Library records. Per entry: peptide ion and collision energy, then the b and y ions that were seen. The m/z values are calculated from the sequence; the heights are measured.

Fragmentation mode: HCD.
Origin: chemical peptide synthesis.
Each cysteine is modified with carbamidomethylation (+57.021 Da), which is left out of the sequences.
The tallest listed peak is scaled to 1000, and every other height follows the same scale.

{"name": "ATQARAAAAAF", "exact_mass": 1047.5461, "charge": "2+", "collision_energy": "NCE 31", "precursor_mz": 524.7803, "Mz": [166.086, 173.092, 237.123, 301.151, 308.160, 335.685, 371.204, 406.722, 442.241, 528.289, 599.326, 670.363, 677.373, 741.400, 748.410, 812.437, 876.469, 883.474], "i": [990, 60, 510, 10, 40, 100, 330, 240, 40, 50, 60, 180, 40, 460, 80, 1000, 90, 770], "ann": ["y1", "b2", "y2", "b3", "y3", "b7^2+", "b8^2+", "b9^2+", "b10^2+", "b5", "b6", "b7", "y7", "b8", "y8", "b9", "y9", "b10"]}

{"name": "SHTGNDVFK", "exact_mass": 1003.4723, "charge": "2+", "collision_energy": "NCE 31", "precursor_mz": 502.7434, "Mz": [147.113, 225.098, 294.181, 306.622, 326.146, 393.250, 459.227, 497.210, 508.277, 612.237, 622.320, 679.341, 711.306, 780.389, 858.374], "i": [430, 1000, 360, 10, 140, 130, 260, 10, 40, 230, 30, 260, 170, 660, 50], "ann": ["y1", "b2", "y2", "b6^2+", "b3", "y3", "y8^2+", "b5", "y4", "b6", "y5", "y6", "b7", "y7", "b8"]}

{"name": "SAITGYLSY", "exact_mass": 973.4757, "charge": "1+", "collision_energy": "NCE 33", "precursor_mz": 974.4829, "Mz": [159.076, 182.081, 269.113, 272.160, 373.208, 382.197, 430.230, 593.293, 706.377], "i": [164, 109, 418, 455, 364, 164, 400, 1000, 146], "ann": ["b2", "y1", "y2", "b3", "b4", "y3", "b5", "b6", "b7"]}

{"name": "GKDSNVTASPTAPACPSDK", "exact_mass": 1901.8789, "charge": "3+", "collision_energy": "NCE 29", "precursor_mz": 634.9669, "Mz": [147.113, 186.124, 262.140, 301.151, 351.674, 387.193, 387.676, 388.183, 423.195, 430.709, 446.225, 479.235, 502.226, 522.245, 529.759, 565.278, 565.761, 601.294, 606.255, 677.292, 702.342, 773.379, 774.345, 845.382, 860.411, 946.430, 1043.483, 1058.511, 1129.548], "i": [50, 50, 10, 30, 30, 20, 610, 160, 90, 40, 240, 30, 20, 260, 40, 30, 50, 100, 120, 110, 50, 130, 1000, 210, 240, 110, 160, 40, 90], "ann": ["y1", "b2", "y2", "b3", "b7^2+", "b8^2+", "y7^2+", "b4", "y8^2+", "b9^2+", "y4", "b10^2+", "b5", "y10^2+", "b11^2+", "b12^2+", "y11^2+", "b6", "y5", "y6", "b7", "b8", "y7", "y8", "b9", "y9", "y10", "b11", "b12"]}

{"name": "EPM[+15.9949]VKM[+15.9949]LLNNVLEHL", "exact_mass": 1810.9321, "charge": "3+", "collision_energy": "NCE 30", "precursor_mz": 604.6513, "Mz": [132.102, 227.103, 269.161, 305.682, 362.703, 398.203, 419.725, 431.214, 511.287, 610.356, 651.333, 670.374, 719.908, 724.399, 793.426, 838.442, 861.421, 951.526], "i": [90, 10, 950, 20, 20, 440, 30, 20, 1000, 460, 20, 170, 50, 430, 50, 900, 30, 80], "ann": ["y1", "b2", "y2", "y5^2+", "y6^2+", "y3", "y7^2+", "b7^2+", "y4", "y5", "b11^2+", "y11^2+", "y12^2+", "y6", "y13^2+", "y7", "b7", "y8"]}

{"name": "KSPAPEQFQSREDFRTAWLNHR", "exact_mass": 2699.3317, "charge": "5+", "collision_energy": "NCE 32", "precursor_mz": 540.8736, "Mz": [156.593, 157.097, 175.119, 213.614, 216.134, 241.142, 270.156, 305.663, 312.178, 313.187, 363.196, 384.224, 400.884, 426.221, 481.277, 534.275, 539.305, 563.285, 600.823, 605.971, 610.320, 654.994, 658.336, 659.326, 693.344, 697.680, 721.352, 725.384, 738.378, 740.695, 750.857, 759.047, 773.046, 796.421, 796.725, 797.061, 897.469], "i": [40, 90, 270, 40, 130, 20, 20, 20, 100, 70, 10, 330, 330, 270, 30, 30, 80, 30, 1000, 110, 60, 320, 30, 20, 10, 360, 70, 20, 20, 220, 90, 20, 640, 10, 170, 200, 20], "ann": ["y2^2+", "b3^2+", "y1", "y3^2+", "b2", "b5^2+", "y4^2+", "b6^2+", "y2", "b3", "y5^2+", "b4", "y9^3+", "y3", "b5", "y12^3+", "y4", "y13^3+", "y9^2+", "y14^3+", "b6", "y15^3+", "y10^2+", "b17^3+", "b12^2+", "y16^3+", "b18^3+", "y5", "b7", "y17^3+", "b13^2+", "b19^3+", "y18^3+", "y6", "y19^3+", "b20^3+", "y7"]}